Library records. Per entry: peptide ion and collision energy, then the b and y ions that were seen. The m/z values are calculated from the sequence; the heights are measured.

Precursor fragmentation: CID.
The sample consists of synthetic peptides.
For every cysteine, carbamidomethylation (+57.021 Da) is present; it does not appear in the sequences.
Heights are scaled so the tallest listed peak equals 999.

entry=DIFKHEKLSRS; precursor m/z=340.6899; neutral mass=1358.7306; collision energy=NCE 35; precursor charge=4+
      m/z intensity       Ion
  106.050         9        y1
  131.579         2     y2^2+
  175.095         6     y3^2+
  197.459         7     y5^3+
  214.452         3     b5^3+
  229.118       206        b2
  231.637        44     y4^2+
  240.473        41     y6^3+
  252.644        16     b4^2+
  257.466        12     b6^3+
  262.151        27        y2
  286.159         4     y7^3+
  295.685        98     y5^2+
  300.164        15     b7^3+
  349.183       305        y3
  360.206       108     y6^2+
  366.870        25     b9^3+
  376.187        18        b3
  385.695        41     b6^2+
  418.903       384    b10^3+
  428.735       999     y7^2+
  449.743        58     b7^2+
  462.267       207        y4
  492.783       121     y8^2+
  504.282         3        b4
  506.285         5     b8^2+
  566.317       157     y9^2+
  590.362        26        y5
  641.341         1        b5
  719.405         5        y6
  770.383         1        b6
  856.464         1        y7

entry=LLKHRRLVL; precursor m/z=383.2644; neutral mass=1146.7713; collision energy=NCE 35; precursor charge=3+
      m/z intensity       Ion
  132.102        18        y1
  178.139         1     b3^2+
  227.175        45        b2
  231.170         4        y2
  246.668         1     b4^2+
  250.681         1     y4^2+
  324.719         9     b5^2+
  328.732        18     y5^2+
  344.254         3        y3
  355.270         7        b3
  397.261       235     y6^2+
  402.769         6     b6^2+
  459.311        10     b7^2+
  461.309       999     y7^2+
  492.329         2        b4
  500.355        24        y4
  508.846       135     b8^2+
  517.851       863     y8^2+
  656.457         1        y5
  793.516         1        y6

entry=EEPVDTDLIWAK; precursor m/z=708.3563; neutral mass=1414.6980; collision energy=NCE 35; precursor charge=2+
      m/z intensity       Ion
  218.150        12        y2
  259.092        25        b2
  356.145         2        b3
  373.216         1     y6^2+
  404.229       113        y3
  455.214         3        b4
  481.253         1     y8^2+
  517.313        44        y4
  570.241        48        b5
  579.314       999    y10^2+
  630.397        24        y5
  671.288         7        b6
  745.424        61        y6
  786.315         4        b7
  846.472        84        y7
  899.399        15        b8
  961.499       134        y8
 1012.483        18        b9
 1060.567        12        y9
 1157.620       115       y10
 1198.563         6       b10
 1269.600         4       b11
 1286.663         1       y11

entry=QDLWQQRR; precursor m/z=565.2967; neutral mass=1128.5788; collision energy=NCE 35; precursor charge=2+
      m/z intensity       Ion
  175.119        20        y1
  244.093         8        b2
  294.172         6     y4^2+
  331.220         3        y2
  357.177        15        b3
  387.212        17     y5^2+
  443.754       999     y6^2+
  459.279         6        y3
  478.241         9     b7^2+
  501.267        16     y7^2+
  543.256        15        b4
  587.337         6        y4
  671.315         2        b5
  773.417         4        y5
  799.373         2        b6
  886.501         2        y6
  955.474        29        b7
 1001.528         1        y7

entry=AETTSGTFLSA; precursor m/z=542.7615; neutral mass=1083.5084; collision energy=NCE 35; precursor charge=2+
      m/z intensity       Ion
  177.087        53        y2
  201.087       116        b2
  290.171        17        y3
  302.135       800        b3
  403.182        47        b4
  437.239       207        y4
  490.214       101        b5
  595.309        52        y6
  648.284       177        b7
  682.341        95        y7
  783.388       999        y8
  795.352        48        b8
  884.436        25        y9
  908.436       106        b9
  995.468        17       b10
 1013.479         6       y10

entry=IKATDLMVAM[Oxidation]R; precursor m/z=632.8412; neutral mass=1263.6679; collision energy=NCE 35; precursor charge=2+
      m/z intensity       Ion
  242.186       187        b2
  312.154        19     y5^2+
  313.223        69        b3
  322.154        45        y2
  387.215        31     b7^2+
  393.191       119        y3
  414.271        52        b4
  426.209        22     y7^2+
  472.268        23     b9^2+
  476.733        13     y8^2+
  492.260       165        y4
  512.252        10     y9^2+
  529.298       259        b5
  545.785        24    b10^2+
  576.299       259    y10^2+
  623.300       999        y5
  642.382        47        b6
  736.384       401        y6
  773.423       128        b7
  851.411       188        y7
  872.491       147        b8
  943.528        59        b9
  952.459       315        y8
 1023.496       987        y9
 1090.563        47       b10
 1151.591        20       y10

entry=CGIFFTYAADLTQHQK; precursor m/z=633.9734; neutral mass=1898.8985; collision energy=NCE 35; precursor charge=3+
      m/z intensity       Ion
  218.059        30        b2
  270.648         3     y4^2+
  275.171        29        y2
  321.172         4     y5^2+
  331.143       201        b3
  377.714        18     y6^2+
  412.230        38        y3
  435.227         8     y7^2+
  470.746        32     y8^2+
  478.212        60        b4
  506.265        49     y9^2+
  540.289        34        y4
  587.796        55    y10^2+
  625.280       285        b5
  638.320         5    y11^2+
  641.337        30        y5
  711.854       276    y12^2+
  726.328        27        b6
  754.421        56        y6
  785.388       999    y13^2+
  813.375        85    b14^2+
  841.930        71    y14^2+
  869.448        80        y7
  870.441        47    y15^2+
  889.391        18        b7
  940.485        43        y8
  960.428        13        b8
 1011.522        12        y9
 1031.466         1        b9
 1146.492        17       b10
 1174.585         9       y10
 1259.577         5       b11

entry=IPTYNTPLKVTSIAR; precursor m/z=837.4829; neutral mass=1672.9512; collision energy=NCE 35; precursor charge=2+
      m/z intensity       Ion
  246.156         4        y2
  312.192        22        b3
  359.240        14        y3
  444.287         8     y8^2+
  446.272        40        y4
  475.255        25        b4
  492.814        19     y9^2+
  543.338        23    y10^2+
  547.320       106        y5
  564.327        12    b10^2+
  589.298        55        b5
  600.359        33    y11^2+
  646.388       154        y6
  681.891       199    y12^2+
  690.346        74        b6
  732.414       261    y13^2+
  750.427        29    b14^2+
  774.483        98        y7
  780.941       999    y14^2+
  787.398         2        b7
  887.567        21        y8
  900.483        20        b8
  984.620       704        y9
 1028.578        35        b9
 1085.668       221       y10
 1127.646        28       b10
 1199.711       237       y11
 1228.694        19       b11
 1315.726        10       b12
 1362.774        67       y12
 1428.810        12       b13
 1463.822        86       y13
 1499.847        37       b14
 1560.874        13       y14

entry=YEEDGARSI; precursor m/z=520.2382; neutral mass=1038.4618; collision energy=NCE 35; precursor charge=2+
      m/z intensity       Ion
  219.134        36        y2
  252.150         1     y5^2+
  293.113       522        b2
  309.664         3     y6^2+
  374.185         9     y7^2+
  375.235       119        y3
  411.175        21     b7^2+
  422.156       125        b3
  438.707        10     y8^2+
  446.272        72        y4
  454.691        77     b8^2+
  503.294       239        y5
  537.183        72        b4
  594.204        15        b5
  618.321       295        y6
  665.241        33        b6
  747.363       999        y7
  821.342        78        b7
  876.406        55        y8
  908.374        21        b8

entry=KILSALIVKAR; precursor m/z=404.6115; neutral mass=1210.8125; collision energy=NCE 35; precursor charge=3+
      m/z intensity       Ion
  175.119        30        y1
  187.629         8     y3^2+
  237.163        68     y4^2+
  242.186        21        b2
  246.156        67        y2
  257.173         1     b5^2+
  293.705        50     y5^2+
  313.715         1     b6^2+
  350.247        24     y6^2+
  355.270        13        b3
  370.257         9     b7^2+
  374.251       158        y3
  385.766        96     y7^2+
  419.792        26     b8^2+
  429.282       120     y8^2+
  442.302         4        b4
  473.319       250        y4
  485.824       711     y9^2+
  513.340        31        b5
  519.358        12    b10^2+
  542.366       999    y10^2+
  586.404        90        y5
  626.424        97        b6
  699.488        21        y6
  739.508        40        b7
  770.525        10        y7
  838.576        13        b8
  857.557        37        y8
  970.641         1        y9

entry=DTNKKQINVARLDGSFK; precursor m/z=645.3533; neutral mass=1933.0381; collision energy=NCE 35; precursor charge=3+
      m/z intensity       Ion
  191.110         2     y3^2+
  217.082        25        b2
  230.114         5     b4^2+
  277.134        10     y5^2+
  294.161        69     b5^2+
  294.181        69        y2
  331.125        20        b3
  358.190         9     b6^2+
  381.213        40        y3
  411.727        12     y7^2+
  414.732        15     b7^2+
  438.235       527        y4
  447.246        23     y8^2+
  459.220        46        b4
  471.754        25     b8^2+
  496.780        38     y9^2+
  521.288        23     b9^2+
  553.262        68        y5
  553.801       181    y10^2+
  587.315       214        b5
  610.343       171    y11^2+
  666.346       172        y6
  674.373       685    y12^2+
  691.399       187    b12^2+
  715.373        74        b6
  738.420       905    y13^2+
  748.913       999    b13^2+
  777.423       118    b14^2+
  802.468       537    y14^2+
  820.939       356    b15^2+
  822.447       100        y7
  828.457       134        b7
  859.489       139    y15^2+
  893.484       165        y8
  894.474       897    b16^2+
  942.500        22        b8
  992.552        37        y9
 1041.569        17        b9
 1106.595        55       y10
 1112.606         9       b10
 1219.679        38       y11
 1268.707         2       b11
 1347.738        18       y12
 1381.791         2       b12
 1475.833         2       y13